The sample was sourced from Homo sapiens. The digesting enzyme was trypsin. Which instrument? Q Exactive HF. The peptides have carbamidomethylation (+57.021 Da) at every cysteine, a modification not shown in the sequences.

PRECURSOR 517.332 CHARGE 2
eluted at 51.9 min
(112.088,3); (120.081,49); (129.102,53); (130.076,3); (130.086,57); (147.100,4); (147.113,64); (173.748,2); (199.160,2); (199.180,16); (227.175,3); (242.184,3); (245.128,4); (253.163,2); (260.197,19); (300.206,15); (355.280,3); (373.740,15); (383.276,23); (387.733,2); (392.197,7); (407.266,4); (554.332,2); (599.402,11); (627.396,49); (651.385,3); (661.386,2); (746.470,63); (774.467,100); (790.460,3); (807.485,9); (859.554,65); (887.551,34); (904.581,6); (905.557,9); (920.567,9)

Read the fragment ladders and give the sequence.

The precursor at m/z 517.332, charge 2+, has a neutral mass of 1032.649 Da.

y series from the C-terminal end, starting value H2O + H+ (19.018):
y1 147.113: +128.095 = K
y2 260.197: +113.084 = L/I
y3 407.266: +147.069 = F
y4 554.332: +147.066 = F
y5 651.385: +97.053 = P
y6 807.485: +156.100 = R
y7 920.567: +113.082 = L/I
What is left from the last y ion to MH+: 113.09 = L/I

b series read N-terminus first; origin at a proton (1.007):
b2 227.175: +226.168 = a gap consistent with L/I + L/I
b3 383.276: +156.101 = R
b5 627.396: +244.120 = a gap (could be F + P, or L/I + M, in either order)
b6 774.467: +147.071 = F
b7 887.551: +113.084 = L/I
From the last b ion up to MH+ less water: 128.10 = K

The spectrum matches IIRPFFLK, whose calculated mass is 1032.648 Da. The ladders do not distinguish L from I.

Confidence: 0.99
Annotation: {"774.467": "b6", "859.554": "a7", "147.113": "y1", "746.470": "a6", "130.086": "y1-NH3", "129.102": "y1-H2O", "120.081": "Imm-F", "627.396": "b5", "887.551": "b7", "383.276": "b3", "260.197": "y2", "199.180": "a2", "599.402": "a5", "807.485": "y6", "920.567": "y7", "392.197": "internal PFF", "245.128": "internal PF", "407.266": "y3", "651.385": "y5", "790.460": "y6-NH3", "227.175": "b2", "112.088": "Imm-R-NH3", "242.184": "y2-H2O", "355.280": "a3", "387.733": "b6²⁺", "554.332": "y4"}